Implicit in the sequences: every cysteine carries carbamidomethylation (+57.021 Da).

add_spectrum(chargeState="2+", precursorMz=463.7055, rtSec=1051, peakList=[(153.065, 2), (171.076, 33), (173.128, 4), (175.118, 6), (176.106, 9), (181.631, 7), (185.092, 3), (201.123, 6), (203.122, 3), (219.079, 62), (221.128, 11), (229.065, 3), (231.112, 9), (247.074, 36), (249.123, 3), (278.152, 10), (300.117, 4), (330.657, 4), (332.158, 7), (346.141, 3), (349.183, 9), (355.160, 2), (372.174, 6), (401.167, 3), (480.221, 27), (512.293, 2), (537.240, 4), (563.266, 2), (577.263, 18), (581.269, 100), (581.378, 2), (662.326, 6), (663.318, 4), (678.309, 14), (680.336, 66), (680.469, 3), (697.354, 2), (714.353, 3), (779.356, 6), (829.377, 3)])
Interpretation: DMVTMSSR
Confidence: very high, 99%
Modifications: none
Elemental formula: C35H63N11O14S2
Matched intensity: 66%
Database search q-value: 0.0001
Species: Saccharomyces cerevisiae
Order taken from the database: D1-M2
Peak identities:
int(VT-CO)	173.128
y1	175.118
int(VT)	201.123
a2	219.079
b2-H2O	229.065
b2	247.074
y3-NH3	332.158
b3	346.141
y3	349.183
y4	480.221
y5	581.269
y6-H2O	662.326
y6	680.336

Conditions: organism=Saccharomyces cerevisiae. Conditions of this sample: strain: BY4741; material: isolated vacuoles; genotype: vps35 deletion; time: stationary phase. Peptides were produced with trypsin as the protease. How were the spectra acquired? On Orbitrap Eclipse, using HCD.